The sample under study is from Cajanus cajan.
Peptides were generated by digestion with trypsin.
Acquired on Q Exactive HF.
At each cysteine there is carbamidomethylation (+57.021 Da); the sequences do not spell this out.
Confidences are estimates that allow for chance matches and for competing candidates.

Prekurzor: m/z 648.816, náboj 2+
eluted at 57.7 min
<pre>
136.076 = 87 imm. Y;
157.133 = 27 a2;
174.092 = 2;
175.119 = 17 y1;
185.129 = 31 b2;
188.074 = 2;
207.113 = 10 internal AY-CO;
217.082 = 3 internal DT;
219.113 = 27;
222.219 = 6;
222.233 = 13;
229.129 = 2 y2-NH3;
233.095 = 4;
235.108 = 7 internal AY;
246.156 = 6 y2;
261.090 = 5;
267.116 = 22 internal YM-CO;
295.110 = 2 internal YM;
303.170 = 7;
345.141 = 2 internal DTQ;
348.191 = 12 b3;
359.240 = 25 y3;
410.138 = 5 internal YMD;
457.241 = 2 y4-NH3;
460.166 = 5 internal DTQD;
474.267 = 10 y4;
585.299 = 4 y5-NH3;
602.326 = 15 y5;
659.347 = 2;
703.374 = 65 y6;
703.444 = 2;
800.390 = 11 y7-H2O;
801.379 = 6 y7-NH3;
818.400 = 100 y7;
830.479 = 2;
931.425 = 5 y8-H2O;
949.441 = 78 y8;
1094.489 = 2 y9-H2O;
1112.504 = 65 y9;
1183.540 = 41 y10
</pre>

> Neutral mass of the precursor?
1295.617 Da, i.e. (m/z − 1.00728) × 2.

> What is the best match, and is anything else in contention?
IAYMDTQDIAR, probability 99%

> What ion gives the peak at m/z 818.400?
m/z 818.400 is due to y7, that is, the last 7 residues (DTQDIAR), charge 1+.

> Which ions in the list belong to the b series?
b2 and b3.